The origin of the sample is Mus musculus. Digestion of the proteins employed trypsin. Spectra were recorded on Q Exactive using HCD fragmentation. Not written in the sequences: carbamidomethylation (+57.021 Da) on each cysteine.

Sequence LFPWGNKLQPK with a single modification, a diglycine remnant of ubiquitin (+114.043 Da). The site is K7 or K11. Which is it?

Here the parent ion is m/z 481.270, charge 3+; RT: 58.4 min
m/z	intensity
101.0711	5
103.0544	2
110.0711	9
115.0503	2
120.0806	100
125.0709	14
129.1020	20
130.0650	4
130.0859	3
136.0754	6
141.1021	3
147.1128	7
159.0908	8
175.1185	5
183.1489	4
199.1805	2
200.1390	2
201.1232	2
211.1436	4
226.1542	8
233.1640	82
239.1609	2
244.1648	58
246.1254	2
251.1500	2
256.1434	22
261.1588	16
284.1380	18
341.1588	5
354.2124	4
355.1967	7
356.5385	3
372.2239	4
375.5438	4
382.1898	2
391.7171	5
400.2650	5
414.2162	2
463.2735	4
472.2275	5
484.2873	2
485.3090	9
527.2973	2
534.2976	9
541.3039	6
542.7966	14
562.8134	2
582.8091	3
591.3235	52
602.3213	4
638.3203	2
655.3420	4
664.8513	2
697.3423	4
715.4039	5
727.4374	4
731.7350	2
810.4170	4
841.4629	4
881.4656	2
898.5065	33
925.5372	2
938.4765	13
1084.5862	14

LFPWGNK(gg)LQPK, modified at K7. y1 at 147.1128, y2 at 244.1648 and y4 at 485.3090 will fit K7 but will not fit K11.

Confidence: firm, 99%
Assignments: 120.08 [immonium F], 233.16 [a2], 244.16 [y2], 591.32 [y9++], 898.51 [y7], 256.14 [int. PW-CO], 129.10 [y1-H2O], 284.14 [int. PW], 261.16 [b2], 1084.59 [y8], 542.80 [y8++], 485.31 [y4], 159.09 [immonium W], 226.15 [y2-H2O], 147.11 [y1], 355.20 [y3-NH3], 101.07 [immonium Q], 341.16 [int. PWG], 354.21 [y3-H2O], 697.34 [b6-H2O], 372.22 [y3], 727.44 [y5], 582.81 [y9-NH3++], 130.09 [y1-NH3], 664.85 [y10++], 484.29 [int. K(gg)LQ]